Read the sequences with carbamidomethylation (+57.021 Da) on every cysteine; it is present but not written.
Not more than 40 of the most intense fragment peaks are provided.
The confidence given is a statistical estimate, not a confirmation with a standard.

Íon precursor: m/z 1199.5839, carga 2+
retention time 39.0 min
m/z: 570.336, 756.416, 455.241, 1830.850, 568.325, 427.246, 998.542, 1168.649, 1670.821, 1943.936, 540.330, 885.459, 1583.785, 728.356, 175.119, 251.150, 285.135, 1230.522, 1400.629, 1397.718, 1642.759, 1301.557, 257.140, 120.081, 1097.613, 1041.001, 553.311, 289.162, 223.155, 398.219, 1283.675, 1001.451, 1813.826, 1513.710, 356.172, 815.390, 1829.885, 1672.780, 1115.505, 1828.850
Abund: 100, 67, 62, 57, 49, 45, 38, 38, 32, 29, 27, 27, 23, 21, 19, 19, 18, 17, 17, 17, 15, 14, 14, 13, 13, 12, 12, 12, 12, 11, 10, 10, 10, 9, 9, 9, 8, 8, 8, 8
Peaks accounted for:
175.119	y1
289.162	y2
570.336	y5
756.416	y6
885.459	y7
998.542	y8
1097.613	y9
1168.649	y10
1283.675	y11
1397.718	y12
1583.785	y14
1670.821	y15
1830.850	y16
1943.936	y17
1041.001	y18(2+)
455.241	b4
568.325	b5
728.356	b6
815.390	b7
1001.451	b9
1115.505	b10
1230.522	b11
1301.557	b12
1400.629	b13
1513.710	b14
1642.759	b15
1828.850	b16
553.311	y5-NH3
1813.826	y16-NH3
427.246	a4
540.330	a5
223.155	int(HL-CO)
251.150	int(HL)
257.140	int(FH-CO)
285.135	int(FH)
356.172	int(AFH)
398.219	int(FHL)
120.081	immonium F
Peptide: VAFHLCSGENDAVLEWPALNR
Est. probability: 0.99
Other contenders: n/a
Mods: only the fixed ones
Share of listed intensity explained: 98%
Cleavages seen: 15 of 20
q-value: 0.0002
From protein: Meprin A subunit (MEP1A, A0A8V0XT72)
Observed mass: 2397.153 Da

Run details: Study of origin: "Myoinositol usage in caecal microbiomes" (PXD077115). organism=Gallus gallus. Experimental condition: material: enrichment culture cell pellet from caecal digesta; treatment: 13C-labelled myo-inositol, 1 mM; dose: 1 mM; time: 8 hour incubation; medium: anaerobic minimal medium, 39 °C. The proteins underwent trypsin digestion. Acquisition details: instrument Q Exactive HF, fragmentation HCD.